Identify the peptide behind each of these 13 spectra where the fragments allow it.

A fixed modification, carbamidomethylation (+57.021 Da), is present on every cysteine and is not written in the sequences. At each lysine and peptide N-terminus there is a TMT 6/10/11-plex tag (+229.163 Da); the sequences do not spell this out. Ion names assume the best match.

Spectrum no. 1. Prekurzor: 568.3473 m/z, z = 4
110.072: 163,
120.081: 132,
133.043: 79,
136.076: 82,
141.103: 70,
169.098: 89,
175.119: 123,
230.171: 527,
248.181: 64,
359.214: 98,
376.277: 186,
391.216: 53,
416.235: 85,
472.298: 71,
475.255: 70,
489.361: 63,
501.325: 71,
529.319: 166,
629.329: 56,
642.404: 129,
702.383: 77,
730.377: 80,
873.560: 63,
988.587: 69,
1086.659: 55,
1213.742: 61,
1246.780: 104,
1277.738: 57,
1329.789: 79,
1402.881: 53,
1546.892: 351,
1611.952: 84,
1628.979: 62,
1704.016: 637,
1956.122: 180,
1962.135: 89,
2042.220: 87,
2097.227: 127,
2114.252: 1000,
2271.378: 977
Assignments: {"y1 +K": 376.28, "y2 +L": 489.36, "y7": 1246.78, "y8 +R": 1402.88, "y10 +PE": 1628.98, "b1 +E": 359.21, "b2 +G": 416.24, "b3 +I": 529.32, "b4 +L": 642.40, "y10-NH3": 1611.95, "a3": 501.33, "intact tag": 230.17}
Possible identities:
#1 EGILPERAEEAKLK	99%
Bonds covered: 8 of 13
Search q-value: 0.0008
Protein match: Alpha-endosulfine (ENSA, O43768)
Protein positions: 25-38

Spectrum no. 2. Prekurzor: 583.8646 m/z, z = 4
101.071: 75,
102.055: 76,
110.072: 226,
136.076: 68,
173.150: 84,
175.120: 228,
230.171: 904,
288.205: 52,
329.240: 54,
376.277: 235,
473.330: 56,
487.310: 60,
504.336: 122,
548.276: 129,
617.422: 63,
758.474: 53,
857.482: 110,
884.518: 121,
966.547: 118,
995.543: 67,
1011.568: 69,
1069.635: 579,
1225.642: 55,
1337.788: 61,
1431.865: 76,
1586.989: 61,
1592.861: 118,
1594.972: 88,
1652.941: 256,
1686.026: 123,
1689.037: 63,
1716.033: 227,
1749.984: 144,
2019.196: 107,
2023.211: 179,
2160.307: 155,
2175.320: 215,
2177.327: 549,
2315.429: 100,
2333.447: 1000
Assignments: {"y1 +K": 376.28, "y2 +Q": 504.34, "y3 +I": 617.42, "y8": 1431.87, "b8": 1586.99, "b9 +E": 1716.03, "y2-NH3": 487.31, "imm. Q": 101.07, "imm. E": 102.06, "intact tag": 230.17}
Possible identities:
#1 SKNIEKAQEIQK	90%
Bonds covered: 5 of 11
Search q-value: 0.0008
Protein match: Nesprin-2 (SYNE2, Q8WXH0)
Protein positions: 3710-3721

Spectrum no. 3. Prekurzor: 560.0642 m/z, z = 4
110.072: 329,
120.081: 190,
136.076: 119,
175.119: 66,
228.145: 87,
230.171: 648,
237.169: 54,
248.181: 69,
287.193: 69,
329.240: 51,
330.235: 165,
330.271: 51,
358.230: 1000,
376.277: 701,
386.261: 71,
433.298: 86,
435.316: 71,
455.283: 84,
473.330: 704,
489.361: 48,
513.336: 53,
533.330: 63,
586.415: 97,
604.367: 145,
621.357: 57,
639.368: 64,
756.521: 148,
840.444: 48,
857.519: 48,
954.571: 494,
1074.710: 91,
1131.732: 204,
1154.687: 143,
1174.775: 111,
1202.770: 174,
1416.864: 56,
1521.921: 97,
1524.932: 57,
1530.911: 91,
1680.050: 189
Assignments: {"y1 +K": 376.28, "y2 +P": 473.33, "y2 2+": 237.17, "y3 +L": 586.42, "y5 +GL": 756.52, "b1 +G": 287.19, "b2 +A": 358.23, "b3 +P": 455.28, "b5 +PS": 639.37, "b7 +SN": 840.44, "b5-H2O": 621.36, "a2": 330.24, "imm. H": 110.07, "imm. F": 120.08, "intact tag": 230.17}
Possible identities:
#1 GAPPSSNIEDFHGLLPK	99%
Bonds covered: 9 of 16
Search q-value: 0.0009
Protein match: Matrin-3 (MATR3, P43243)
Protein positions: 271-287

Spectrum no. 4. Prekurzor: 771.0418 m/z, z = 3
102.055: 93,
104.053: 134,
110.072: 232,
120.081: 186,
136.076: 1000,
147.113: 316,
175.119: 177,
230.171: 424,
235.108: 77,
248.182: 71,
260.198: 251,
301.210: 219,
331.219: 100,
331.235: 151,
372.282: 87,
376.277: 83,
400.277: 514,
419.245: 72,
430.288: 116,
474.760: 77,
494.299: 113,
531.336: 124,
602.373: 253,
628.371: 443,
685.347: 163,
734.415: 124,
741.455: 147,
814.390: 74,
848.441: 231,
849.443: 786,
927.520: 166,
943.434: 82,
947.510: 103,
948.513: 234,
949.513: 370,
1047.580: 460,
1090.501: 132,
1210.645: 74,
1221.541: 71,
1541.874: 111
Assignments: {"y1 +R": 175.12, "y3 +MI": 419.25, "y5 +HE": 685.35, "y6 +E": 814.39, "y7 +E": 943.43, "y8 +F": 1090.50, "y9 +M": 1221.54, "b1 +A": 301.21, "b2 +V": 400.28, "b4 +PM": 628.37, "b5 +I": 741.46, "b7 +EG": 927.52, "a2": 372.28, "imm. E": 102.06, "imm. M": 104.05, "imm. H": 110.07, "imm. F": 120.08, "imm. Y": 136.08, "intact tag": 230.17}
Possible identities:
#1 AVPMIEGYMFEEHEMIR	99%
Bonds covered: 12 of 16
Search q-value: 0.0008
Protein match: Protein unc-45 homolog A (UNC45A, Q9H3U1)
Protein positions: 776-792

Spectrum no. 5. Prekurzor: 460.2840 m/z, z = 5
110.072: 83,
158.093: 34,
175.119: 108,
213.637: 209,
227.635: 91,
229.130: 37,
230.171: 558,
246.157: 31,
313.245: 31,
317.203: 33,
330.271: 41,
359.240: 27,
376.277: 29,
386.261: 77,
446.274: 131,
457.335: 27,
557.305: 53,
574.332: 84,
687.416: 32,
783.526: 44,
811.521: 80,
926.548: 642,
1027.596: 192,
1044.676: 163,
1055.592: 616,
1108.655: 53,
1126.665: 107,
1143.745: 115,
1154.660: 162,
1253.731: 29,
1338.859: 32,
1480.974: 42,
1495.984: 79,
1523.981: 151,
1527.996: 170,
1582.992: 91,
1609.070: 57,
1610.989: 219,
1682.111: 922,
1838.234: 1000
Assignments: {"y1 +R": 175.12, "y2 +A": 246.16, "y3 +L": 359.24, "y4 +S": 446.27, "y5 +Q": 574.33, "y6 +I": 687.42, "y7 +K": 1044.68, "y8 +V": 1143.75, "b1 +S": 317.20, "b2 2+ +H": 227.64, "b3 +K": 811.52, "b4 +D": 926.55, "b5 +E": 1055.59, "b6 +V": 1154.66, "b7 +V": 1253.73, "b8 +K": 1610.99, "y1-NH3": 158.09, "y2-NH3": 229.13, "y5-NH3": 557.31, "a3": 783.53, "a5": 1027.60, "a6": 1126.67, "a8": 1582.99, "int VK": 457.34, "imm. H": 110.07, "intact tag": 230.17}
Possible identities:
#1 SHKDEVVKIQSLAR	99%
Bonds covered: 13 of 13
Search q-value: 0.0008
Protein match: Ras GTPase-activating-like protein IQGAP1 (IQGAP1, P46940)
Protein positions: 804-817

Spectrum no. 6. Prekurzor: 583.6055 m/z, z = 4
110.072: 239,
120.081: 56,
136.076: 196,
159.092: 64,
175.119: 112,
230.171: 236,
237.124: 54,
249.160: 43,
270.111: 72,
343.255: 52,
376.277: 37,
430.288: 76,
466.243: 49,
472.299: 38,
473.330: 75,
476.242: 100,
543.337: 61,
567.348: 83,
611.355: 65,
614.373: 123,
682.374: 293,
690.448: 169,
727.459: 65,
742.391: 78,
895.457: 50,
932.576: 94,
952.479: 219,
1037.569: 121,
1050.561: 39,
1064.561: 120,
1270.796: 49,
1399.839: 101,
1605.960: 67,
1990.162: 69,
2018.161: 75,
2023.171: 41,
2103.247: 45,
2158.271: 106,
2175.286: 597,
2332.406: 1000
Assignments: {"y1 +R": 175.12, "y4 +ASK": 690.45, "y6 +IE": 932.58, "b1 +I": 343.26, "b2 +E": 472.30, "b3 +A": 543.34, "b4 +A": 614.37, "b5 +I": 727.46, "b7 +WK": 1270.80, "b8 +E": 1399.84, "imm. W": 159.09, "intact tag": 230.17}
Possible identities:
#1 IEAAIWKEIEASKR	99%
Bonds covered: 9 of 13
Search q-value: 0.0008
Protein match: Large ribosomal subunit protein bL19m (MRPL19, P49406)
Protein positions: 278-291

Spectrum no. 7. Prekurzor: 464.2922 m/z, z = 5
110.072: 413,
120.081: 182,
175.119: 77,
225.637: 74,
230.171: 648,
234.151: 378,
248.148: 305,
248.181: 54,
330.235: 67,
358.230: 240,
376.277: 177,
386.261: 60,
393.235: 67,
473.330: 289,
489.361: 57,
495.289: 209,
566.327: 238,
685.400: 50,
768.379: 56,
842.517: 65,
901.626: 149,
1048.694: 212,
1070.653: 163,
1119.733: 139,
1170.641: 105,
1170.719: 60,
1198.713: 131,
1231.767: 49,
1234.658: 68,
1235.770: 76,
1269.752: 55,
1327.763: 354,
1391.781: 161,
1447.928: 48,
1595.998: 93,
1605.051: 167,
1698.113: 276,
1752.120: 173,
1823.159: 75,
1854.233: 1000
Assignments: {"y1 +K": 376.28, "y2 +P": 473.33, "y4 +AK": 901.63, "y5 +F": 1048.69, "y6 +A": 1119.73, "y8 +KQ": 1605.05, "y9 +F": 1752.12, "y10 +A": 1823.16, "b1 +Q": 358.23, "b2 +H": 495.29, "b2 2+": 248.15, "b3 +A": 566.33, "b5 +FK": 1070.65, "b6 +Q": 1198.71, "b7 +A": 1269.75, "a1": 330.24, "a6": 1170.72, "imm. H": 110.07, "imm. F": 120.08, "intact tag": 230.17}
Possible identities:
#1 QHAFKQAFAKPK	99%
Bonds covered: 10 of 11
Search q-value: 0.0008
Protein match: Twinfilin-2 (TWF2, Q6IBS0)
Protein positions: 316-327

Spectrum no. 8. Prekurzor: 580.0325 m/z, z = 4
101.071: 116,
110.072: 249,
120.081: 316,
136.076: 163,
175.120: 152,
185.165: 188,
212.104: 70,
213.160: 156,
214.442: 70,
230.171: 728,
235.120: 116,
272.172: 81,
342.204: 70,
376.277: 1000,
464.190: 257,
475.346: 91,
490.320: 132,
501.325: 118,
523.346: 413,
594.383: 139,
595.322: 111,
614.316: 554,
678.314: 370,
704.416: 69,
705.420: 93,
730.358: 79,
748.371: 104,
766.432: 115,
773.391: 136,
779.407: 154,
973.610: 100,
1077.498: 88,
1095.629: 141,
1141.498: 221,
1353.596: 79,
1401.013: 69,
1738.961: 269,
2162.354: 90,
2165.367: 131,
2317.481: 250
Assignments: {"y1 +K": 376.28, "y2 +F": 523.35, "y3 +A": 594.38, "y5 +GD": 766.43, "b3 +M[Oxidation]WD": 678.31, "b7": 1141.50, "b3-CH4SO": 614.32, "b7-CH4SO": 1077.50, "int DPHN": 464.19, "imm. Q": 101.07, "imm. H": 110.07, "imm. F": 120.08, "intact tag": 230.17}
Possible identities:
#1 M[Oxidation]WDPHNDPNAQGDAFK	90%
Bonds covered: 6 of 15
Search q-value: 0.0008
Protein match: U1 small nuclear ribonucleoprotein 70 kDa (SNRNP70, P08621)
Protein positions: 88-103

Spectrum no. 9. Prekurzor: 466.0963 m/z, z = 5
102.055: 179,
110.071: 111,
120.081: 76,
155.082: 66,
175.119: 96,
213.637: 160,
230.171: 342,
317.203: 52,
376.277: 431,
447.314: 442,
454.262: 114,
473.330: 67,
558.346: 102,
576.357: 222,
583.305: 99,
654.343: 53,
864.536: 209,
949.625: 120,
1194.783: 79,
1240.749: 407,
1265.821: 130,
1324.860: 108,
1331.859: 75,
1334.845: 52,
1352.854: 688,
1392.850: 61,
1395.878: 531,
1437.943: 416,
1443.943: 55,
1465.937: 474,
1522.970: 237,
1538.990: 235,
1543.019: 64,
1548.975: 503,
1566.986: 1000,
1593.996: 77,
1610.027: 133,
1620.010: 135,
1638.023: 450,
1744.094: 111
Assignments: {"y1 +K": 376.28, "y2 +A": 447.31, "y3 +E": 576.36, "b1 +S": 317.20, "b4 +KYK": 1194.78, "b5 +A": 1265.82, "b6 +S": 1352.85, "b7 +I": 1465.94, "b8 +T": 1566.99, "b9 +A": 1638.02, "y3-H2O": 558.35, "b6-H2O": 1334.85, "b8-H2O": 1548.98, "b9-H2O": 1620.01, "a6": 1324.86, "a7": 1437.94, "a8": 1538.99, "a9": 1610.03, "int KYKA": 949.63, "imm. E": 102.06, "intact tag": 230.17}
Possible identities:
#1 SKYKASITALEAK	99%
Bonds covered: 10 of 12
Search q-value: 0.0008
Protein match: Myosin-9 (MYH9, P35579)
Protein positions: 1803-1815

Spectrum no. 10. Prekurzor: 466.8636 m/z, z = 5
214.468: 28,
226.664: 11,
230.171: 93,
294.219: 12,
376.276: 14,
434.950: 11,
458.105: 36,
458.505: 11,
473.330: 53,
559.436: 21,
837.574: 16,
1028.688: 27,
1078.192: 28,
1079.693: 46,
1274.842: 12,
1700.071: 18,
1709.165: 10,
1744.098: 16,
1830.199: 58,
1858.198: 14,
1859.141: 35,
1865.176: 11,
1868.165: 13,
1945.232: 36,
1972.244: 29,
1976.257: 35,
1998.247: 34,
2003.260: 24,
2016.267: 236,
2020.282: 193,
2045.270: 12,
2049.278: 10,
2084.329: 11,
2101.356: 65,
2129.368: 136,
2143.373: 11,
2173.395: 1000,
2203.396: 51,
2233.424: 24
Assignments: {"b3 +LHK": 837.57, "intact tag": 230.17}
Possible identities:
#1 LHKQADM[Oxidation]QEEKNR	55%
#2 EGPAAARGLANPEPAPEPK	10%
#3 something unlisted	35%

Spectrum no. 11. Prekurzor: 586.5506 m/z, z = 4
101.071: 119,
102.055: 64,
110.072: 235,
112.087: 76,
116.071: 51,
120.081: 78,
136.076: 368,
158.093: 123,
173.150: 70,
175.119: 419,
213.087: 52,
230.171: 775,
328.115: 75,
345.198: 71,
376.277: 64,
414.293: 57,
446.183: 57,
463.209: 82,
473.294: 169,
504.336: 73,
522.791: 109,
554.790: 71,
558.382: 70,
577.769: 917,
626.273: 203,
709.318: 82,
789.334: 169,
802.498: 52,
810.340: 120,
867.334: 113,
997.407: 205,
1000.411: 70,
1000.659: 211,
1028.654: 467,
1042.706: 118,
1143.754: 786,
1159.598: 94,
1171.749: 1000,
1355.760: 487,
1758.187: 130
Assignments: {"y1 +R": 175.12, "y3 +CQ": 463.21, "y4 +Y": 626.27, "y5 +Y": 789.33, "b2 +AL": 414.29, "b5 +EQK": 1028.65, "b8 +PDD": 1355.76, "y1-NH3": 158.09, "y3-NH3": 446.18, "a5": 1000.66, "int PDD": 328.12, "imm. Q": 101.07, "imm. E": 102.06, "imm. R-NH3": 112.09, "imm. Y": 136.08, "intact tag": 230.17}
Possible identities:
#1 ALEQKPDDAQYYCQR	99%
Bonds covered: 7 of 14
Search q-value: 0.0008
Protein match: Protein SGT1 homolog (SUGT1, Q9Y2Z0)
Protein positions: 37-51

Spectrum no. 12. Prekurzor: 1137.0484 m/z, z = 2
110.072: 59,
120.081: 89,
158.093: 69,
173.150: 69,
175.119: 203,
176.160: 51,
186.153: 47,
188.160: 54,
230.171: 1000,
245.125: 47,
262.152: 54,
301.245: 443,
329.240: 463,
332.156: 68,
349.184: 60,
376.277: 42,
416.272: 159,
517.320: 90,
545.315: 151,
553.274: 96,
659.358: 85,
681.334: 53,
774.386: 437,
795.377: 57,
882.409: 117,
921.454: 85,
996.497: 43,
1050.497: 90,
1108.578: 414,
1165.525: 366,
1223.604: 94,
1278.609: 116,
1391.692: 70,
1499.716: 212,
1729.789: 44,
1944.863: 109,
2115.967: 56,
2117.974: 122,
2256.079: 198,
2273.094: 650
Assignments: {"y1 +R": 175.12, "y2 +S": 262.15, "y3 +S": 349.18, "y5 +GF": 553.27, "y6 +Q": 681.33, "y7 +N": 795.38, "y8 +S": 882.41, "y10 +LL": 1108.58, "y11 +D": 1223.60, "y13 +FE": 1499.72, "y17": 1944.86, "b1 +V": 329.24, "b2 +S": 416.27, "b3 +E": 545.32, "b4 +N": 659.36, "b5 +D": 774.39, "b6 +F": 921.45, "b7 +E": 1050.50, "b8 +D": 1165.53, "b9 +L": 1278.61, "b10 +L": 1391.69, "y1-NH3": 158.09, "y2-NH3": 245.13, "y3-NH3": 332.16, "a1": 301.25, "a3": 517.32, "precursor": 2273.09, "imm. F": 120.08, "intact tag": 230.17}
Possible identities:
#1 VSENDFEDLLSNQGFSSR	99%
Bonds covered: 16 of 17
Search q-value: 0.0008
Protein match: Cyclin-G-associated kinase (GAK, O14976)
Protein positions: 1175-1192

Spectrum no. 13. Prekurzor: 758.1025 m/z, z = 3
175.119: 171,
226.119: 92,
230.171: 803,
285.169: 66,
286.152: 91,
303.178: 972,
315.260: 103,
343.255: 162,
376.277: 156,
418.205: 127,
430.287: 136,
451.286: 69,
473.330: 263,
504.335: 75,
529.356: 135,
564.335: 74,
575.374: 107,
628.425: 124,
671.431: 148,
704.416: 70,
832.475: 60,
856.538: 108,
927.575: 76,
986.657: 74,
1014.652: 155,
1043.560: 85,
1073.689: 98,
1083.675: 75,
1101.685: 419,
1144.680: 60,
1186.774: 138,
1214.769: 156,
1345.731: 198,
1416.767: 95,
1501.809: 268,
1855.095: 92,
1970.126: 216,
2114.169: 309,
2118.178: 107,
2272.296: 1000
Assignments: {"y1 +R": 175.12, "y2 +Q": 303.18, "y3 +D": 418.21, "y10": 1345.73, "y11 +A": 1416.77, "b1 +L": 343.26, "b2 +S": 430.29, "b3 +V": 529.36, "b4 +V": 628.43, "b6 +EV": 856.54, "b7 +A": 927.58, "b14": 1855.10, "b15 +D": 1970.13, "y2-H2O": 285.17, "y2-NH3": 286.15, "a1": 315.26, "precursor": 2272.30, "intact tag": 230.17}
Possible identities:
#1 LSVVEVAPSKVTADDQR	99%
Bonds covered: 9 of 16
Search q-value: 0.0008
Protein match: Protein phosphatase Slingshot homolog 2 (SSH2, Q76I76)
Protein positions: 689-705

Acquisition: The sample is from Homo sapiens. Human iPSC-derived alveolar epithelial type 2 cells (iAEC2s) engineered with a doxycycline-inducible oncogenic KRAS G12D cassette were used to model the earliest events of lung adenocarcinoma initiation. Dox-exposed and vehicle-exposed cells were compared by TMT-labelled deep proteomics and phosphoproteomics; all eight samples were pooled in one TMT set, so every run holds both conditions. Proteins were proteolysed with trypsin. MS/MS acquired on Q Exactive HF-X. Fragment peaks have been charge-reduced to 1+ wherever their charge could be determined.